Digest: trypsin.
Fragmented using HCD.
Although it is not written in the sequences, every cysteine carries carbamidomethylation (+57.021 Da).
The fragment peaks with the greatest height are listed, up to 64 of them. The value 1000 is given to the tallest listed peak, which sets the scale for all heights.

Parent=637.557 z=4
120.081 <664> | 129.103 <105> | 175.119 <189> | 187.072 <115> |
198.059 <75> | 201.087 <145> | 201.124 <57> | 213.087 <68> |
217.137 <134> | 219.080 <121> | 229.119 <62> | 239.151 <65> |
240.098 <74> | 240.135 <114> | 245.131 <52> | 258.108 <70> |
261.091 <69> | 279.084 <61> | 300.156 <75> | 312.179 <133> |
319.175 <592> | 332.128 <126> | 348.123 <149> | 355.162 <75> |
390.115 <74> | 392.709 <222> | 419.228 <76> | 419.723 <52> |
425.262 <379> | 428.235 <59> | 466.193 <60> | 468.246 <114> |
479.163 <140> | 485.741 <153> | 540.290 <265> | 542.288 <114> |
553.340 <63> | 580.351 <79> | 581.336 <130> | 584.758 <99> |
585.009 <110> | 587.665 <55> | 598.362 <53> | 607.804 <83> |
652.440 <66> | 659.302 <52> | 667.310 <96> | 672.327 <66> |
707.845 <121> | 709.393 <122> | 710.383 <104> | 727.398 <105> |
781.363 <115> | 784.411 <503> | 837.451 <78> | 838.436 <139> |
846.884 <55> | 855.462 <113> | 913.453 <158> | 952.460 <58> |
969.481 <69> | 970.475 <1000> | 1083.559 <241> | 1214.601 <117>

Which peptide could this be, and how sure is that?
QKDLLEQMM[Oxidation]AEMIGEFPDLHR
Confidence: 98%
Other possibilities: none

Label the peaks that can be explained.
| m/z | ion |
|---|---|
| 970.475 | y8 |
| 120.081 | imm F |
| 319.175 | y5 2+ |
| 784.411 | y6 |
| 425.262 | y3 |
| 540.290 | y4 |
| 1083.559 | y9 |
| 392.709 | y6 2+ |
| 175.119 | y1 |
| 913.453 | y7 |
| 485.741 | y8 2+ |
| 348.123 | M[Oxidation]AE internal |
| 201.087 | AE internal |
| 479.163 | MM[Oxidation]AE internal |
| 838.436 | b7-NH3 |
| 217.137 | MI-CO internal |
| 312.179 | y2 |
| 581.336 | b5-NH3 |
| 332.128 | AEM internal |
| 709.393 | b6-H2O |
| 219.080 | M[Oxidation]A internal |
| 707.845 | y12 2+ |
| 1214.601 | y10 |
| 781.363 | y13 2+ |
| 187.072 | GE internal |
| 542.288 | y9 2+ |
| 240.135 | b2-NH3 |
| 468.246 | b4-NH3 |
| 855.462 | b7 |
| 727.398 | b6 |
| 667.310 | b11 2+ |
| 607.804 | y10 2+ |
| 580.351 | b5-H2O |
| 837.451 | b7-H2O |
| 419.228 | b7-H2O 2+ |
| 300.156 | IGE internal |
| 355.162 | b3-NH3 |
| 240.098 | EQ-H2O internal |
| 258.108 | EQ internal |
| 969.481 | b8-NH3 |
| 261.091 | EM internal |
| 213.087 | PD internal |
| 672.327 | y11 2+ |
| 239.151 | b2-H2O |
| 229.119 | DL internal |
| 279.084 | MM[Oxidation] internal |
| 428.235 | b7 2+ |
| 952.460 | y8-H2O |
| 201.124 | DL-CO internal |
| 846.884 | y14 2+ |
| 598.362 | b5 |
| 245.131 | MI internal |
| 419.723 | b7-NH3 2+ |